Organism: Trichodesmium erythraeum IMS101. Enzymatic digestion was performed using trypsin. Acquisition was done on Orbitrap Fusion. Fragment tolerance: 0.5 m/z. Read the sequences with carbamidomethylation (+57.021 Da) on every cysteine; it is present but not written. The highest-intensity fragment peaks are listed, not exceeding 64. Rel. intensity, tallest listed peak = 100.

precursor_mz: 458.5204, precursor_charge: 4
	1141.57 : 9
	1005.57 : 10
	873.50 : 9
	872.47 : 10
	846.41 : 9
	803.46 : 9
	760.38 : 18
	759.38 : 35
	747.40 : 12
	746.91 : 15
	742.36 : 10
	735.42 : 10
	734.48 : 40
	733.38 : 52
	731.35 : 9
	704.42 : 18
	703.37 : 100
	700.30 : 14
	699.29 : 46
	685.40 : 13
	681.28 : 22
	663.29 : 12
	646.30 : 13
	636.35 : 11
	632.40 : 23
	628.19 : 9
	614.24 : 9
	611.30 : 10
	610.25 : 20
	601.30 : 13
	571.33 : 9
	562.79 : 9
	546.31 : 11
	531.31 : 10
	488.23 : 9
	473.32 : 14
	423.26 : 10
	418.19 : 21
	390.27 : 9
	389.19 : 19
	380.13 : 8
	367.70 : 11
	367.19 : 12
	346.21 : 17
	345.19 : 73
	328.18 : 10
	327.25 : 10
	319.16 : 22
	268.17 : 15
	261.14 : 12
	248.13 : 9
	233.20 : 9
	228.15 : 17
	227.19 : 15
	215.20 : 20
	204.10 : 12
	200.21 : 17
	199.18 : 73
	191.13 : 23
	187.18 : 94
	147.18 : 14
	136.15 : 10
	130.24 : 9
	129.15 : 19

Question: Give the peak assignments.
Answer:
* 129.15 = y1-H2O
* 136.15 = immonium Y
* 147.18 = y1
* 199.18 = a2
* 227.19 = b2
* 248.13 = y2
* 327.25 = y3-H2O
* 328.18 = y3-NH3
* 345.19 = y3
* 367.19 = y6++ or b10+++
* 473.32 = y4
* 571.33 = y10++
* 636.35 = y5
* 733.38 = y6
* 846.41 = y7
* 1141.57 = y10

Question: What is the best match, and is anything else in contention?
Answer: LLINVHHSALPYKPTK
Estimated confidence: firm
Could also be: nothing close

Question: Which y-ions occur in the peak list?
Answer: y1, y2, y3, y4, y5, y6, y7 and y10.